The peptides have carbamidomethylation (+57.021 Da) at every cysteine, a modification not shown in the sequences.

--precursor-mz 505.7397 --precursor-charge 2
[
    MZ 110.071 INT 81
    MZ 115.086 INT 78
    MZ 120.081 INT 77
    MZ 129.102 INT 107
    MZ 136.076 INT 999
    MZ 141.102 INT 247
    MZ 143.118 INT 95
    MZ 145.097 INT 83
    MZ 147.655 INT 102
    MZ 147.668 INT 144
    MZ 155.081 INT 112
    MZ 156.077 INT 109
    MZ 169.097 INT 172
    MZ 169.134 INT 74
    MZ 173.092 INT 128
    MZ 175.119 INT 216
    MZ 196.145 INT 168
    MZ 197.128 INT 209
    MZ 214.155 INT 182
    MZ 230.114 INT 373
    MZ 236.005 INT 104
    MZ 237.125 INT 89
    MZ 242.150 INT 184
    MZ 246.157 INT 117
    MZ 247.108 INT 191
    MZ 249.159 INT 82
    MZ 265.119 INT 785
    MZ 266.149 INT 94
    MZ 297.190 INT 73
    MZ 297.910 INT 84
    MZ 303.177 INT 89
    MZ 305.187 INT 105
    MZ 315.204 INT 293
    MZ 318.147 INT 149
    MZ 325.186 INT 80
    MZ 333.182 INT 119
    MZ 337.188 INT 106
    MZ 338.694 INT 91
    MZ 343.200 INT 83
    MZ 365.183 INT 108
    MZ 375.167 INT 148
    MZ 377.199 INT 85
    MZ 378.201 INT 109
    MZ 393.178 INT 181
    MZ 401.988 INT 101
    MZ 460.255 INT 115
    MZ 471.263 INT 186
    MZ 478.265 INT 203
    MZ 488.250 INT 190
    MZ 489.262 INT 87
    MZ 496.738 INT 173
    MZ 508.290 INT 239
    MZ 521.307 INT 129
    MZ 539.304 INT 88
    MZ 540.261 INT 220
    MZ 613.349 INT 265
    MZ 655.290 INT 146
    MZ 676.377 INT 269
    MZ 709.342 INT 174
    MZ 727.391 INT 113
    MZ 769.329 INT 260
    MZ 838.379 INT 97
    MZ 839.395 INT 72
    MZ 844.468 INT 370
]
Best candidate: QLNDYMAR
Posterior probability: 0.99
Theoretical neutral mass: 1009.4651 Da
Mass error: -0.3 ppm
Matched intensity: 24%
Protein: Possible conserved membrane protein (Rv0412c, P96258)
Residues: 319-326
Observed mass: 1009.465 Da
Order not fixed by the main ion series: Q1-L2
Matched peaks:
[
    MZ 110.071 INT 81 ?
    MZ 115.086 INT 78 ?
    MZ 120.081 INT 77 ?
    MZ 129.102 INT 107 ?
    MZ 136.076 INT 999 Y immonium
    MZ 141.102 INT 247 ?
    MZ 143.118 INT 95 ?
    MZ 145.097 INT 83 ?
    MZ 147.655 INT 102 ?
    MZ 147.668 INT 144 ?
    MZ 155.081 INT 112 ?
    MZ 156.077 INT 109 ?
    MZ 169.097 INT 172 ?
    MZ 169.134 INT 74 ?
    MZ 173.092 INT 128 ?
    MZ 175.119 INT 216 y1+
    MZ 196.145 INT 168 ?
    MZ 197.128 INT 209 ?
    MZ 214.155 INT 182 a2+
    MZ 230.114 INT 373 ?
    MZ 236.005 INT 104 ?
    MZ 237.125 INT 89 ?
    MZ 242.150 INT 184 b2+
    MZ 246.157 INT 117 y2+
    MZ 247.108 INT 191 ?
    MZ 249.159 INT 82 ?
    MZ 265.119 INT 785 ?
    MZ 266.149 INT 94 ?
    MZ 297.190 INT 73 ?
    MZ 297.910 INT 84 ?
    MZ 303.177 INT 89 ?
    MZ 305.187 INT 105 ?
    MZ 315.204 INT 293 ?
    MZ 318.147 INT 149 ?
    MZ 325.186 INT 80 ?
    MZ 333.182 INT 119 ?
    MZ 337.188 INT 106 ?
    MZ 338.694 INT 91 ?
    MZ 343.200 INT 83 ?
    MZ 365.183 INT 108 ?
    MZ 375.167 INT 148 ?
    MZ 377.199 INT 85 y3+
    MZ 378.201 INT 109 ?
    MZ 393.178 INT 181 ?
    MZ 401.988 INT 101 ?
    MZ 460.255 INT 115 ?
    MZ 471.263 INT 186 ?
    MZ 478.265 INT 203 ?
    MZ 488.250 INT 190 ?
    MZ 489.262 INT 87 ?
    MZ 496.738 INT 173 prec-H2O++
    MZ 508.290 INT 239 ?
    MZ 521.307 INT 129 ?
    MZ 539.304 INT 88 ?
    MZ 540.261 INT 220 y4+
    MZ 613.349 INT 265 ?
    MZ 655.290 INT 146 y5+
    MZ 676.377 INT 269 ?
    MZ 709.342 INT 174 ?
    MZ 727.391 INT 113 ?
    MZ 769.329 INT 260 y6+
    MZ 838.379 INT 97 ?
    MZ 839.395 INT 72 ?
    MZ 844.468 INT 370 ?
]

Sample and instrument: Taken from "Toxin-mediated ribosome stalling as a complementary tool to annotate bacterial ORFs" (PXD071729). The sample was prepared from Mycobacterium tuberculosis H37Rv. Digestion: trypsin. Mass spectrometer: Orbitrap Eclipse.